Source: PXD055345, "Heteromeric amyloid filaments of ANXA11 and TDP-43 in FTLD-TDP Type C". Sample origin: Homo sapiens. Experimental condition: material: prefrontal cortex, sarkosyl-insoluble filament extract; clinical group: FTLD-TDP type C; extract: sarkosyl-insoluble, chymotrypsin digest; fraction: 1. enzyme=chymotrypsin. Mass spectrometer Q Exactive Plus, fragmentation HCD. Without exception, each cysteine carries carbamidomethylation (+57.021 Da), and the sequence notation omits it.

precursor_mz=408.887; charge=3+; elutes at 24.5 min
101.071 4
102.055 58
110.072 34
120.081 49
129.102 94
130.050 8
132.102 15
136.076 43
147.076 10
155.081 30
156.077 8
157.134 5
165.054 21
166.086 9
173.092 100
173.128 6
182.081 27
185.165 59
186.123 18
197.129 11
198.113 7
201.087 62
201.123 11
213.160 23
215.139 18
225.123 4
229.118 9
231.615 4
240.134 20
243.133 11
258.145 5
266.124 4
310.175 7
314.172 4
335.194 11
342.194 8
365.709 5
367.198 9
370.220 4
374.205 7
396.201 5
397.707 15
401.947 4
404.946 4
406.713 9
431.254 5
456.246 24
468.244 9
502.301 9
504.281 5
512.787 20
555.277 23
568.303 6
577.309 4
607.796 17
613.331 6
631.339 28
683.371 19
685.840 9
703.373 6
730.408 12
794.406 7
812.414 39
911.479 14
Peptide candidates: {"AELVEKSTGKY": 0.99}
PTMs: none
Explained intensity: 62%
Taxon: Homo sapiens
Residues the ladder does not order: none
Annotation:
| m/z | ion |
|---|---|
| 182.081 | y1 |
| 310.175 | y2 |
| 367.198 | y3 |
| 468.244 | y4 |
| 555.277 | y5 |
| 683.371 | y6 |
| 342.194 | y6++ |
| 812.414 | y7 |
| 406.713 | y7++ |
| 911.479 | y8 |
| 456.246 | y8++ |
| 512.787 | y9++ |
| 577.309 | y10++ |
| 201.087 | b2 |
| 314.172 | b3 |
| 147.076 | y2-NH3++ |
| 794.406 | y7-H2O |
| 397.707 | y7-H2O++ |
| 568.303 | y10-H2O++ |
| 173.092 | a2 |
| 185.165 | internal-LV-CO |
| 186.123 | internal-GK |
| 201.123 | internal-VE-CO |
| 213.160 | internal-LV |
| 215.139 | internal-EL-CO |
| 225.123 | internal-EL-H2O |
| 229.118 | internal-VE |
| 240.134 | internal-EK-H2O |
| 243.133 | internal-EL |
| 258.145 | internal-EK |
| 374.205 | internal-KSTG |
| 102.055 | immonium E |
| 136.076 | immonium Y |